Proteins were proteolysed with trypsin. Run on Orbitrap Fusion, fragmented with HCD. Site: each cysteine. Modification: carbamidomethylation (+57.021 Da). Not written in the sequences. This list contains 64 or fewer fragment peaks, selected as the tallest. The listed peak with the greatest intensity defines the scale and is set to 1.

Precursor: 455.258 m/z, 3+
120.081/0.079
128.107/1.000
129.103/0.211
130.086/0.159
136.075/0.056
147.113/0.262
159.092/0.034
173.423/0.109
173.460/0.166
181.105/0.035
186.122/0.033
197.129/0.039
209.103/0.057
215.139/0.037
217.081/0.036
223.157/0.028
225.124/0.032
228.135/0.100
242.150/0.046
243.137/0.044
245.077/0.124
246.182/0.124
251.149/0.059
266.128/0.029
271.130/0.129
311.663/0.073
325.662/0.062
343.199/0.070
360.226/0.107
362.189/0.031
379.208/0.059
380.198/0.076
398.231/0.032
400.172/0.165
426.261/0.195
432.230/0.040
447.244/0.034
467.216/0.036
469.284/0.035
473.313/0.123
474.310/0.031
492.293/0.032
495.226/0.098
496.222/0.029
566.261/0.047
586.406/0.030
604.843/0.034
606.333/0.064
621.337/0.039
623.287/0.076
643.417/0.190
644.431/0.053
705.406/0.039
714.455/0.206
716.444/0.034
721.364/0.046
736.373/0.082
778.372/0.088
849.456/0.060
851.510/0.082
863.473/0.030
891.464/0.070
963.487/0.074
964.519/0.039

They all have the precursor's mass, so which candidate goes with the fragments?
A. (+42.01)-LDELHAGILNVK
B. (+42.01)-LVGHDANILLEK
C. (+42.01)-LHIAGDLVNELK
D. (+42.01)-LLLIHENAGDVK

A: (+42.01)-LDELHAGILNVK.

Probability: 90%
Peak labels: a1 = 128.107, y1-H2O = 129.103, y1-NH3 = 130.086, y1 = 147.113, int. HA = 209.103, int. DE-CO = 217.081, int. LH-CO = 223.157, int. LN = 228.135, int. AGI = 242.150, a2 = 243.137, int. DE = 245.077, y2 = 246.182, int. LH = 251.149, int. HAG = 266.128, b2 = 271.130, b5^2+ = 325.662, y3-NH3 = 343.199, y3 = 360.226, int. LHAG = 379.208, b3 = 400.172, y8^2+ = 426.261, y4 = 473.313, int. DELH = 495.226, y11^2+ = 604.843, y6 = 643.417, y7 = 714.455, b6 = 721.364, b7 = 778.372, y8 = 851.510, b8 = 891.464